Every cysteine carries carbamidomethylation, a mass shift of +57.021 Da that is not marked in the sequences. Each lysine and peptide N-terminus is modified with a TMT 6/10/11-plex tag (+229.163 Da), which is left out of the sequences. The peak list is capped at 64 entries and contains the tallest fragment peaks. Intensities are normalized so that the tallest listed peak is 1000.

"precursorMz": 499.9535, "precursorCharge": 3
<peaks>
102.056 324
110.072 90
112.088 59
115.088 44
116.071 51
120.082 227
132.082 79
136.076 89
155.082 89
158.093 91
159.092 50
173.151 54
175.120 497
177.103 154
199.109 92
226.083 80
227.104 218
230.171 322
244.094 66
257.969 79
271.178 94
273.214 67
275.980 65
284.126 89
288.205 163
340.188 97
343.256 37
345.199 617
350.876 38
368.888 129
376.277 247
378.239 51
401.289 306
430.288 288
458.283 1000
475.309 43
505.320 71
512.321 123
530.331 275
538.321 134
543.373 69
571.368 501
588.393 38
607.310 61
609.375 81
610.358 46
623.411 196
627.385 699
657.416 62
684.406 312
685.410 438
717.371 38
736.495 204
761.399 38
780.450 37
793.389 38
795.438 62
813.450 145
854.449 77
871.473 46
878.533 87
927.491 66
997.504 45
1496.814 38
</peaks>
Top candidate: DILNEGPEILR (secure)
Precursor error: -1.0 ppm; Intensity explained: 74%; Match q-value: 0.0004; Measured neutral mass: 1496.839 Da; Order not fixed by the main ion series: none
Assignments:
- 102.056: Imm-E
- 112.088: Imm-R-17
- 155.082: internal GP
- 158.093: y1-17
- 175.120: y1
- 199.109: internal PE-28
- 226.083: internal NE-18
- 227.104: internal PE
- 230.171: cleaved tag
- 244.094: internal NE
- 271.178: y2-17
- 284.126: internal EGP
- 288.205: y2
- 340.188: internal PEI
- 345.199: b1
- 401.289: y3
- 430.288: a2
- 458.283: b2
- 512.321: y4-18
- 530.331: y4
- 543.373: a3
- 571.368: b3
- 609.375: y5-18
- 610.358: y5-17
- 627.385: y5
- 657.416: a4
- 684.406: y6
- 685.410: b4
- 795.438: y7-18
- 813.450: y7
- 854.449: b6-17
- 871.473: b6
- 927.491: y8

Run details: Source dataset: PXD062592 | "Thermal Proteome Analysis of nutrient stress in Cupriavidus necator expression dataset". The biological material was derived from Cupriavidus necator H16. Experimental condition: strain: H16; material: cells. The peptides come from proteins digested with trypsin. The data come from Q Exactive. Peaks come from MaxQuant's processed lists, in which most multiply charged fragments are given as 1+.